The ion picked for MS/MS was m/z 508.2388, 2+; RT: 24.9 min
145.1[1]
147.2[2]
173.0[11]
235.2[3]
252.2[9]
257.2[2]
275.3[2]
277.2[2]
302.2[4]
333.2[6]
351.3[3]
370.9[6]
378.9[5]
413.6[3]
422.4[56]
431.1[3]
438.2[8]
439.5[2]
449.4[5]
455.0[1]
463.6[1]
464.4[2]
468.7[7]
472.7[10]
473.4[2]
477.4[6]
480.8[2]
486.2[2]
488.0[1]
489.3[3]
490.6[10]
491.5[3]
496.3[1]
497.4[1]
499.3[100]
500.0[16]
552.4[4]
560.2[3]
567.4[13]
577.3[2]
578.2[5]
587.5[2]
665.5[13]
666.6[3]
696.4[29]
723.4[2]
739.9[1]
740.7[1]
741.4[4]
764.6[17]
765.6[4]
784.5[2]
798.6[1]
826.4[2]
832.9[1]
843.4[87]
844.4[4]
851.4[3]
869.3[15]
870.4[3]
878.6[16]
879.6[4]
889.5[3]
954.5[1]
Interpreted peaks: 275.3 y2 | 438.2 y3 | 567.4 y4 | 696.4 y5 | 843.4 y6 | 422.4 y6²⁺ | 472.7 y7²⁺ | 173.0 b2 | 449.4 b4 | 578.2 b5 | 741.4 b6 | 869.3 b7 | 826.4 y6-NH3 | 302.2 b3-H2O | 431.1 b4-H2O | 560.2 b5-H2O | 723.4 b6-H2O | 851.4 b7-H2O | 499.3 prec-H2O²⁺ | 844.4 y6 M+1 | 870.4 b7 M+1
Candidates, best first:
#1 ATFEEYQK, probability 0.99
Mods: none
Molecular formula: C46H66N10O16
Monoisotopic mass: 1014.4658 Da
Mass error: -2.7 ppm
Intensity explained: 67%
Bond coverage: 7 of 7
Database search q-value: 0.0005
Measured neutral mass: 1014.463 Da

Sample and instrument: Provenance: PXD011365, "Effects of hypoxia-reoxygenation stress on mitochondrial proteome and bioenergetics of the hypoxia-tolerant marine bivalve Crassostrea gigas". Sample: Magallana gigas. Experimental condition: material: gill mitochondria. Protease for the digest: trypsin. Fragmentation = CID. Fragment tolerance: 0.5 m/z.